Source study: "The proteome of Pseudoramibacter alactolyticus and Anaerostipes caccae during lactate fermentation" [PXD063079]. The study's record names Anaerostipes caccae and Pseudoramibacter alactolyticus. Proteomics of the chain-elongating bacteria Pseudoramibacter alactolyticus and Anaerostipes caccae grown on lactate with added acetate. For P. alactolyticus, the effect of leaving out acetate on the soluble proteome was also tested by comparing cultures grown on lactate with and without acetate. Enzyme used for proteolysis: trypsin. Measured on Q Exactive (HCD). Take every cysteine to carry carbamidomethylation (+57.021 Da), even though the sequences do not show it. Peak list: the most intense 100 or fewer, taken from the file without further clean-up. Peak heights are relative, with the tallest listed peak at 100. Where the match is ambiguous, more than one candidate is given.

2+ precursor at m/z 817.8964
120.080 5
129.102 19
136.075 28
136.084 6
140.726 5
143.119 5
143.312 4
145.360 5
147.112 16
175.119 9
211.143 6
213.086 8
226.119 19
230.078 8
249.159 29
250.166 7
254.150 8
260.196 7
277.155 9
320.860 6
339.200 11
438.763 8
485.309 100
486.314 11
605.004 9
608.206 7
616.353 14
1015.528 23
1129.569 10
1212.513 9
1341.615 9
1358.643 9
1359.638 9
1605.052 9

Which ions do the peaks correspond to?
- 147.112: y1
- 260.196: y2
- 485.309: y4
- 616.353: y5
- 1015.528: y9
- 1129.569: y10
- 1358.643: y12
- 277.155: b2
- 129.102: y1-H2O
- 1341.615: y12-NH3
- 249.159: a2
- 226.119: int(PQ)
- 230.078: int(DN)
- 136.075: immonium Y
- 486.314: y4 iso1
- 1359.638: y12 iso1

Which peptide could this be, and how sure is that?
IYDNNGNDLMPQIK - high, 99%

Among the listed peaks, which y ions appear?
y1, y2, y4, y5, y9, y10 and y12.

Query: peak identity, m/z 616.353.
The signal at m/z 616.353 corresponds to y5, namely the last 5 residues (MPQIK), charge 1+.